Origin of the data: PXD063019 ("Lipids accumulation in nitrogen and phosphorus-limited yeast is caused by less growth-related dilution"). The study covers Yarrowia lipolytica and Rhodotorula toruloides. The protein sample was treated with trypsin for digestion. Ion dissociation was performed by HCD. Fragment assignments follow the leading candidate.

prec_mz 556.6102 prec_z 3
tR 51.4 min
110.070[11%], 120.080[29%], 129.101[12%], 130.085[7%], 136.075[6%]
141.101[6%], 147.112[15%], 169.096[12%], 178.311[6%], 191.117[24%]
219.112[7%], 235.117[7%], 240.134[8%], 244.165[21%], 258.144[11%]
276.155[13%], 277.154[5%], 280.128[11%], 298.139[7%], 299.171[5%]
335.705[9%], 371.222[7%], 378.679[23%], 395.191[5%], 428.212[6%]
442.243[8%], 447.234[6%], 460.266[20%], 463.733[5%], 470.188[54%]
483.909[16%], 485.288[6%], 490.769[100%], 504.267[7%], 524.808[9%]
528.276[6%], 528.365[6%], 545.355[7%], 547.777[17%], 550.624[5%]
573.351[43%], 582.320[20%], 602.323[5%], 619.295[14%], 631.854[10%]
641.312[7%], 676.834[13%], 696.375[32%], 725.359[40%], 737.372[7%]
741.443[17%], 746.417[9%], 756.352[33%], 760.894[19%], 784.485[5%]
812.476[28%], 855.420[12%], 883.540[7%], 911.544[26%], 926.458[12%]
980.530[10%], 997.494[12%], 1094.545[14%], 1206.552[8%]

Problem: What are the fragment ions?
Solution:
110.07  imm. H
120.08  imm. F
129.10  y1-H2O+
130.09  y1-NH3+
147.11  y1+
191.12  a2+
219.11  b2+
244.17  y2+
280.13  internal PAE-H2O
298.14  internal PAE
442.24  y7++
470.19  internal PAEGD
483.91  y13+++
490.77  y8++
641.31  y11++
676.83  y12++
725.36  y13++
737.37  internal PHQNLF
746.42  y6+
980.53  y8+

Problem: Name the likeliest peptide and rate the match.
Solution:
- AFPAEGDPHQNLFPK [high]